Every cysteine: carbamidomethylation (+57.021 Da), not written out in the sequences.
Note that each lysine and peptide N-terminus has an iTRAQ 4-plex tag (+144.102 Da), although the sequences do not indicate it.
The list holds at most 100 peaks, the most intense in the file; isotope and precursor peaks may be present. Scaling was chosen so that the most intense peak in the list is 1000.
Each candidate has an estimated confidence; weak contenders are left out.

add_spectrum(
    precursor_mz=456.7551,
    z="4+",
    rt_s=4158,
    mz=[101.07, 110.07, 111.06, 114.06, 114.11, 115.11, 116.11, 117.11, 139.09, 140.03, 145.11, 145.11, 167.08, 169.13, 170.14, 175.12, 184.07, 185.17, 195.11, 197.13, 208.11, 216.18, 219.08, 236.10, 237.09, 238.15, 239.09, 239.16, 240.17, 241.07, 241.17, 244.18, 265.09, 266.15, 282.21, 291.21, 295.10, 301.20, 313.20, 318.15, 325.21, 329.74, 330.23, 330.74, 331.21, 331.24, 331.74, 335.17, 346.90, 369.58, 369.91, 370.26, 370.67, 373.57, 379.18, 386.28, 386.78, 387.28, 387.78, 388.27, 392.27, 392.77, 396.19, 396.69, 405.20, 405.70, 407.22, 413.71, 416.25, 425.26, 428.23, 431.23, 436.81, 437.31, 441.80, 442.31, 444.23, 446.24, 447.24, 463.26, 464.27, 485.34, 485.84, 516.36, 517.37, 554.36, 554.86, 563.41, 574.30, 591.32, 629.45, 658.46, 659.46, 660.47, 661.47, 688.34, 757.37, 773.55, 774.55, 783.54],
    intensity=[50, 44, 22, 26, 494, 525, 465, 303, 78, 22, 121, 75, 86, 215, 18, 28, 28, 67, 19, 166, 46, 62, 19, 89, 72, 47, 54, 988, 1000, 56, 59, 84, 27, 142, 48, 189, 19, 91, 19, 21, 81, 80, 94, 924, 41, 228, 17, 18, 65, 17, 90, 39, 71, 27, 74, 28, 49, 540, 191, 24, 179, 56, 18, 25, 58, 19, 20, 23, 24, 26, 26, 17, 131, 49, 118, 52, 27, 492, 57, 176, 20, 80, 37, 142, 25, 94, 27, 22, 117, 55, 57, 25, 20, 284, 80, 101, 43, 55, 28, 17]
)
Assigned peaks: 330.74 y3 2+ | 387.28 y4 2+ | 115.11 tag reporter | 114.11 tag reporter | 446.24 b3 | 116.11 tag reporter | 117.11 tag reporter | 660.47 y3 | 331.24 y3 2+ 13C | 387.78 y4 2+ 13C | 291.21 y1 | 436.81 y5 2+ | 145.11 cleaved tag | 574.30 b4 | 688.34 b5 | 244.18 b1 | 661.47 y3 13C | 485.34 y6 2+ | 216.18 a1 | 447.24 b3 13C | 773.55 y4 | 101.07 immonium Q | 437.31 y5 2+ 13C | 282.21 y2 2+ | 757.37 b6-H3PO4 | 331.21 b2 | 485.84 y6 2+ 13C | 774.55 y4 13C | 428.23 b3-H2O | 563.41 y2 | 313.20 b2-H2O | 331.74 y3 2+ 13C2
ID: VSDQNS[Phospho]PVLPKK
Estimated confidence: firm, 99%
Calculated monoisotopic mass: 1822.9919 Da; Mass error: -0.4 ppm; Matched intensity: 51%; Protein: Ubiquitin carboxyl-terminal hydrolase 24 (Usp24, B1AY13); Position in protein: 2039-2050; Organism: Mus musculus; Measured neutral mass: 1822.991 Da

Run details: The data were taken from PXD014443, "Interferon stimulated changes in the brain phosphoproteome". Origin (species): Mus musculus. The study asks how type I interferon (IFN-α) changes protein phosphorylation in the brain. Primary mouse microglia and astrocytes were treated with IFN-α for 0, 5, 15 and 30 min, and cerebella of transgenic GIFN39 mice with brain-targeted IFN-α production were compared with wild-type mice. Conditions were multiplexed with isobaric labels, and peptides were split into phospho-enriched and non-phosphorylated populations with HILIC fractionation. The sample: material: primary astrocytes; extract: singly phosphorylated peptides; fraction: 2. Cleaved with trypsin. Acquisition instrument: Q Exactive.